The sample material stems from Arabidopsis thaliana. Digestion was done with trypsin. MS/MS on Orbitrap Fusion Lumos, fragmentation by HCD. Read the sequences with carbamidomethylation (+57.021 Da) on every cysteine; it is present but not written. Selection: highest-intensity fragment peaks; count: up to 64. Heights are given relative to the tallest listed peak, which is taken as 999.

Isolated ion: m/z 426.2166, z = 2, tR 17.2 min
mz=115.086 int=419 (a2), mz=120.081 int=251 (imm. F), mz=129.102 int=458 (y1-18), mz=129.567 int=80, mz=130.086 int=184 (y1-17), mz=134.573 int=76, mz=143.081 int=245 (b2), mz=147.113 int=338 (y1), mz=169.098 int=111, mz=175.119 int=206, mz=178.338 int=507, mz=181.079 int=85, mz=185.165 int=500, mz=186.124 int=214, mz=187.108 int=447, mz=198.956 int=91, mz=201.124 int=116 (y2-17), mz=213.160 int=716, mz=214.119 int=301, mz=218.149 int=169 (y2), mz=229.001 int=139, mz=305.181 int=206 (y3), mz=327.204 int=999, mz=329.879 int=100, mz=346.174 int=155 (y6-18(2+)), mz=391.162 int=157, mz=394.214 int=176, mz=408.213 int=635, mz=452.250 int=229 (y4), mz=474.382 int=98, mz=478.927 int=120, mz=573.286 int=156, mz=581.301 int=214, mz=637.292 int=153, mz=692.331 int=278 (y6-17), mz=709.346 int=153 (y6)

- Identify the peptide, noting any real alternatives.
  AAQEFSAK [near certain, 99%]

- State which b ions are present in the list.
  b2.

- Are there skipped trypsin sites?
  There are none.

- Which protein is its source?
  F7F22.1 (Q9SHN9), residues 1060 to 1067; number of other genes with the same peptide: 5.

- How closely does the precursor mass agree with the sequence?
  The m/z calculates to 426.2165, so the error is +0.2 ppm.